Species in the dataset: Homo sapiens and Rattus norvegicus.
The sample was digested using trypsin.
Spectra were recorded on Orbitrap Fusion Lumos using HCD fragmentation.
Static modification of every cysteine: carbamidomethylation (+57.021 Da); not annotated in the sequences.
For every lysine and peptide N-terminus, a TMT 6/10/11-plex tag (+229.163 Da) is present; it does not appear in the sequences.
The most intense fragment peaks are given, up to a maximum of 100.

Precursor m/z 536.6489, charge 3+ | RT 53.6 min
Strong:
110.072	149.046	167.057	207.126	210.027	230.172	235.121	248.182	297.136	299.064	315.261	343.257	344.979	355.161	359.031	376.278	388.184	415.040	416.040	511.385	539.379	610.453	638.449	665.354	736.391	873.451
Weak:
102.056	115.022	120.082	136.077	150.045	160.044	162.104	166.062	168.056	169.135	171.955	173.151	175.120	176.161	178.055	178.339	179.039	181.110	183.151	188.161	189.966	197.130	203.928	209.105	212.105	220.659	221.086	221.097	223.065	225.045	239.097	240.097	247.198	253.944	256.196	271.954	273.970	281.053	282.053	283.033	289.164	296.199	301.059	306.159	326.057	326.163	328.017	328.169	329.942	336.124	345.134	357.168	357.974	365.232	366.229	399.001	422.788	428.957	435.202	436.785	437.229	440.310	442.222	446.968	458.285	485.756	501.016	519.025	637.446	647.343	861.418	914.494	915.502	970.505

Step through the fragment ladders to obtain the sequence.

Precursor m/z 536.6489, charge 3+, neutral mass 1606.925 Da.

y ladder, read from the C-terminal end, beginning with water plus a proton (19.018):
y1 376.278: +357.260 = K(+229.16)
y3 665.354: +289.076 = a gap, perhaps C(+57.02) + E
y4 736.391: +71.037 = A
y5 873.451: +137.060 = H
y6 970.505: +97.054 = P
Remainder from the last y ion to MH+: 637.43 = an unassigned stretch

b ladder, read from the N-terminal end, beginning with a proton (1.007):
b1 343.257: +342.250 = L/I with the terminal +229.16
b2 440.310: +97.053 = P
b3 539.379: +99.069 = V
b4 638.449: +99.070 = V

Reading, N- to C-terminus: LPVVPHA[gap 289.076]K (unresolved stretches are given as masses). Each L may be isoleucine.

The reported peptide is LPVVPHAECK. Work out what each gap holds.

289.076 = EC[Carbamidomethyl] (calculated 289.073)
The peptide's calculated mass is 1606.927 Da.

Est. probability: 99%
Peaks accounted for: 638.449 b4, 539.379 b3, 736.391 y4, 230.172 whole tag, 343.257 b1, 665.354 y3, 376.278 y1, 110.072 Imm-H, 315.261 a1, 511.385 a3, 873.451 y5, 610.453 a4, 970.505 y6, 437.229 y5²⁺, 485.756 y6²⁺, 440.310 b2, 647.343 y3-H2O, 436.785 b6²⁺, 306.159 internal PHA, 296.199 internal PVV, 435.202 internal PHAE, 102.056 Imm-E